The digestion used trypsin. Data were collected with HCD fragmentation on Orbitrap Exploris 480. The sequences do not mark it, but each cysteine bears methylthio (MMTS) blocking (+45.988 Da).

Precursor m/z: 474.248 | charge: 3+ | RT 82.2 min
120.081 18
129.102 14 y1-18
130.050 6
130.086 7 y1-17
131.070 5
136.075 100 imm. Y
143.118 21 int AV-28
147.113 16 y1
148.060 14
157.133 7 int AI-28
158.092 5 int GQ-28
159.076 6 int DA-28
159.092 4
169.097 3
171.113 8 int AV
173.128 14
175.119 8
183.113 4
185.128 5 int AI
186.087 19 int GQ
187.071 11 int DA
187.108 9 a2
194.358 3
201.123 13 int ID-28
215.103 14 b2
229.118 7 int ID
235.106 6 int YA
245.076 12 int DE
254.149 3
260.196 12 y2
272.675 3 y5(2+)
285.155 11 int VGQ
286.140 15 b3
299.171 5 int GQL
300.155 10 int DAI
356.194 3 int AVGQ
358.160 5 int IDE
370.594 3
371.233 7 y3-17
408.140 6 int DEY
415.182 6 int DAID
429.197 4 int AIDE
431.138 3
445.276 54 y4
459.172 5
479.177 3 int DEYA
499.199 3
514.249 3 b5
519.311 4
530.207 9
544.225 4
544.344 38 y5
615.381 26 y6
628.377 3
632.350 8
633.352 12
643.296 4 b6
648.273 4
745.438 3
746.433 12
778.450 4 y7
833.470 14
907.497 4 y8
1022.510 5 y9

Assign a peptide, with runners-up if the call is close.
VDAIDEYAVGQLK
Confidence: very high, 99%

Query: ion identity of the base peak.
The peak at m/z 136.075 comes from imm. Y, that is, the immonium ion of tyrosine.